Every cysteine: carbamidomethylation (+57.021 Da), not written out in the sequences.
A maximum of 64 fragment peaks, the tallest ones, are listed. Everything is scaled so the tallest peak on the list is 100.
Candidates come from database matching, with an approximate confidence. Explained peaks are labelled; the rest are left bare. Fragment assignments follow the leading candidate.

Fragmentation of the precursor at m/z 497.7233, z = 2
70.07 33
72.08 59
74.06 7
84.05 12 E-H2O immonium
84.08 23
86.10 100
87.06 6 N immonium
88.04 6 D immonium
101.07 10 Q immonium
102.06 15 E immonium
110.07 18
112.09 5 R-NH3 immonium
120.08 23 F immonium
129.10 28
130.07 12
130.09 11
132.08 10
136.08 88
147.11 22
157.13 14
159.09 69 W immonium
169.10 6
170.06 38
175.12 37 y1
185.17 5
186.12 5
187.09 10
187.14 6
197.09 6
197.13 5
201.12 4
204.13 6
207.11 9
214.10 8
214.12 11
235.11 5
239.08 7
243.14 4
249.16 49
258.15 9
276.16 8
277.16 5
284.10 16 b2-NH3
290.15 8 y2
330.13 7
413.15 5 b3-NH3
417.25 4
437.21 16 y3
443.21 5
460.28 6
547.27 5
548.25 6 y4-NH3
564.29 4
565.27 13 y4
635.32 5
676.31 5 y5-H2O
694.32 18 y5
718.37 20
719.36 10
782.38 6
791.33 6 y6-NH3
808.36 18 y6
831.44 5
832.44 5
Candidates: {"WNEQFDR": "99%"}
Error: +1.6 ppm
Intensity explained: 29%
From protein: Serpin B8 (SERPINB8, P50452)
Location: 171-177
Species: Homo sapiens
Neutral mass: 993.432 Da
Order not fixed by the main ion series: none
Likely interfering peptide: VNFAM[Oxidation]NVGK (2+, m/z 498.25): y1 147.11, y2 204.13, b2 214.12, y4 417.25, y5 564.29, y6 635.32, y7 782.38

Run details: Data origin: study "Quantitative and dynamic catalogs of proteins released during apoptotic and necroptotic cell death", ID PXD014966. The sample was prepared from Homo sapiens. Sample conditions: time: 1 h; method: label-free. Digestion enzyme: trypsin. Which fragmentation method? HCD.